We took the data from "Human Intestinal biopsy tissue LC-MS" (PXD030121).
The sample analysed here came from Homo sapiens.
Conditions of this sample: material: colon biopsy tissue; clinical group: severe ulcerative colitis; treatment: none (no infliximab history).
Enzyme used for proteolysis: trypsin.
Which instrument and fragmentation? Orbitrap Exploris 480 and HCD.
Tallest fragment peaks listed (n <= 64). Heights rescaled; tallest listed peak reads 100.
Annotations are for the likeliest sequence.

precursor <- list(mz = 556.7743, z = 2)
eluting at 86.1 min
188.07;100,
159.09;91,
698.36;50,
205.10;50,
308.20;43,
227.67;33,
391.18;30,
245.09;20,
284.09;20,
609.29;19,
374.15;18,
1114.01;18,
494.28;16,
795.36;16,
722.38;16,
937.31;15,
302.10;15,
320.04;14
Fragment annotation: 205.10 y1 +W, 391.18 y2 +W, 698.36 y5 +PPL, 302.10 b3 +EGD, 609.29 b6 +LPP, 284.09 b3-H2O, 308.20 int LPP, 494.28 int PPLW, 159.09 immonium W
Putative peptide: EGDLPPLWW (confidence 99%)
PTMs: none
Intensity explained: 57%
Protein match: NADH dehydrogenase [ubiquinone] 1 beta subcomplex subunit 9 (NDUFB9, Q9Y6M9)
Position in protein: 160-168
Neutral mass: 1111.534 Da
Peptide ends: one end was not made by the enzyme
Order not shown by the fragments: E1-D3